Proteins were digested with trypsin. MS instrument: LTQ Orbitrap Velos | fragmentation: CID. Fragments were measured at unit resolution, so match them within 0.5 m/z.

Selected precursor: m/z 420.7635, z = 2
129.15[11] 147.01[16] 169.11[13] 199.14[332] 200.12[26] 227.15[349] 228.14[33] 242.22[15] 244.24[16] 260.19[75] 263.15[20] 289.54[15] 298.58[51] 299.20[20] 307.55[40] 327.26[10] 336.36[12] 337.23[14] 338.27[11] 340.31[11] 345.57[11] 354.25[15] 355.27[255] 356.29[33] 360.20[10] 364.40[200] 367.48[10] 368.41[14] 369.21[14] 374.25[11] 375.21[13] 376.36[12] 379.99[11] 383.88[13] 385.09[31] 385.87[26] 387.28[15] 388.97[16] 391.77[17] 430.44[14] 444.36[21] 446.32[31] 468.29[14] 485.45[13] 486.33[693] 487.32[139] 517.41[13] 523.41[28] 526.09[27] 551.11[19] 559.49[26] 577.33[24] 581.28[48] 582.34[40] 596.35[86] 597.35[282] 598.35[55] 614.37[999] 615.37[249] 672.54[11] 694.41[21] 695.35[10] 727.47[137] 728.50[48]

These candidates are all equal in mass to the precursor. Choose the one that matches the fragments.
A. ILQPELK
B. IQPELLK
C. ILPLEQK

A - ILQPELK. The number of matched b and y ions is 12 for A, 8 for B and 8 for C.

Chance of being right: 0.99
Annotation: [(199.14, "a2"), (227.15, "b2"), (260.19, "y2"), (355.27, "b3"), (356.29, "b3 isotope"), (364.40, "y6++"), (486.33, "y4"), (487.32, "y4 isotope"), (581.28, "b5"), (596.35, "y5-H2O"), (597.35, "y5-NH3"), (598.35, "y5-NH3 isotope"), (614.37, "y5"), (615.37, "y5 isotope"), (694.41, "b6"), (695.35, "b6 isotope"), (727.47, "y6"), (728.50, "y6 isotope")]